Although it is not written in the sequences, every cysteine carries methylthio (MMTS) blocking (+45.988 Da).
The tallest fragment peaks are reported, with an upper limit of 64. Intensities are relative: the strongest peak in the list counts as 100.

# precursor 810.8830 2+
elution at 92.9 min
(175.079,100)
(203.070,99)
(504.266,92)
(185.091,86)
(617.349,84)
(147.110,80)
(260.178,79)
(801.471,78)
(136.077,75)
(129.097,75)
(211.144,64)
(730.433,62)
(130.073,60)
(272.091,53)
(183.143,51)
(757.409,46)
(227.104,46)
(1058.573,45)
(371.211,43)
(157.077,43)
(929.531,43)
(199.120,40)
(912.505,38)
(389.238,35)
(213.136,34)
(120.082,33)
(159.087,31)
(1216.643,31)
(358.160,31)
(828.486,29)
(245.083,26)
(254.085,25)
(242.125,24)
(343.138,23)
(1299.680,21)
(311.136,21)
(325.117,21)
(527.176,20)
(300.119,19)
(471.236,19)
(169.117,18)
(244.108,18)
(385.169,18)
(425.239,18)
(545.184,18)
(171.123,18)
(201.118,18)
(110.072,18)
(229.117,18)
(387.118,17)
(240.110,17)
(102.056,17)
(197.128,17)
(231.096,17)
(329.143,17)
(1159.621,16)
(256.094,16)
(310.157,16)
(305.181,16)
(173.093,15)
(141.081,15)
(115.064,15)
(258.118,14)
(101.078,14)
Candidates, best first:
- DSSDGTEQALLDELK (almost certain, 99%)
Chemical formula: C66H109N17O30
Theoretical neutral mass: 1619.7526 Da
Precursor mass error: -0.7 ppm
Share of listed intensity explained: 33%
Bond coverage: 10 of 14
Observed mass: 1619.751 Da
Residues whose order the peaks leave open: D1-D4, E13-L14
Marked peaks: imm. E 102.056; y1 147.110; b3-H2O 272.091; int. EQA-H2O 311.136; int. EQA 329.143; int. LDE 358.160; b4-H2O 387.118; y3 389.238; y4 504.266; b6-H2O 545.184; y5 617.349; y6 730.433; y7 801.471; y8-NH3 912.505; y8 929.531; y9 1058.573; y10 1159.621; y11 1216.643

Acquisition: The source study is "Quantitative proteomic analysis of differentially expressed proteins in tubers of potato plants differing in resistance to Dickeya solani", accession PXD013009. Organism(s): Solanum tuberosum. enzyme=trypsin. These spectra were measured on Q Exactive.